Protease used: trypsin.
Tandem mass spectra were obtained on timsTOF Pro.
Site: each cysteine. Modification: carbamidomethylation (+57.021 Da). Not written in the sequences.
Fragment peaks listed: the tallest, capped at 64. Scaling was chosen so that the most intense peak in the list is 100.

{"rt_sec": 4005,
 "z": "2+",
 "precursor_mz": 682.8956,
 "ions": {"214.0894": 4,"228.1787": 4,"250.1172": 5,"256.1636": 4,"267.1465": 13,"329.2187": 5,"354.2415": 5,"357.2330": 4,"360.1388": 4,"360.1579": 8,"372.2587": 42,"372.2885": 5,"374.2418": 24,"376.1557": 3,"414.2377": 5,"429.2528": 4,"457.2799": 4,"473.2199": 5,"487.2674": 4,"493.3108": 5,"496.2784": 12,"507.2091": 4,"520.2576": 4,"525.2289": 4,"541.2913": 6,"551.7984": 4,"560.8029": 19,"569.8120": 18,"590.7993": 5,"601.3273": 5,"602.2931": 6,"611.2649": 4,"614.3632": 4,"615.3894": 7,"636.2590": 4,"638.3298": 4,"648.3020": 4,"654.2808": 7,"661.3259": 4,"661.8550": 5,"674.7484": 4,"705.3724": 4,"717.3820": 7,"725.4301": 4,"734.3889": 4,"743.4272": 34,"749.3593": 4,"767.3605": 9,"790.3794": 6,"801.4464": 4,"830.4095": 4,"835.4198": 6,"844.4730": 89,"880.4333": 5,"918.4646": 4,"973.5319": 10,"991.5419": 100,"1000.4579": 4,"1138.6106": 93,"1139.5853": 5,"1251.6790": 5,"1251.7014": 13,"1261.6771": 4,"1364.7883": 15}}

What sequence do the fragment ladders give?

The precursor at m/z 682.8956, charge 2+, has a neutral mass of 1363.777 Da.

y ions: C-terminus first, starting mass water plus a proton (19.018):
y 372.2587: +353.2409 = a stretch of undetermined residues
y 743.4272: +371.1685 = a stretch of undetermined residues
y 844.4730: +101.0458 = T
y 991.5419: +147.0689 = F
y 1138.6106: +147.0687 = F
y 1251.7014: +113.0908 = L/I
Taking the last y ion from MH+ leaves 113.08 = L/I

b ions in order from the N-terminus, measured from a proton (1.007):
b 374.2418: +373.2345 = a stretch of undetermined residues
b 880.4333: +506.1915 = a stretch of undetermined residues

b 880.4333 plus y 743.4272 differs from the neutral mass plus two protons by 258.07 = possibly E + E
b 880.4333 plus y 372.2587 differs from the neutral mass plus two protons by 113.10 = L/I

Sequence with mass gaps: LLFFT[gap 258.07]L[gap 353.2409]. Read L as L or I.

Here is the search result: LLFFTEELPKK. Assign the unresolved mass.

EE accounts for the 258.07 gap (calc. 258.085).
PKK accounts for the 353.2409 gap (calc. 353.243).
Its calculated mass is 1363.775 Da, and the precursor gives 1363.777.

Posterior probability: 99%
Fragment assignments:
| m/z | ion |
|---|---|
| 360.1388 | int. TEE |
| 372.2587 | y3 |
| 374.2418 | b3 |
| 473.2199 | int. TEEL |
| 487.2674 | y8-H2O^2+ |
| 496.2784 | y8^2+ |
| 507.2091 | int. FTEE |
| 525.2289 | int. FFTE |
| 560.8029 | y9-H2O^2+ |
| 569.8120 | y9^2+ |
| 601.3273 | b10-NH3^2+ |
| 743.4272 | y6 |
| 844.4730 | y7 |
| 880.4333 | b7 |
| 973.5319 | y8-H2O |
| 991.5419 | y8 |
| 1138.6106 | y9 |
| 1251.7014 | y10 |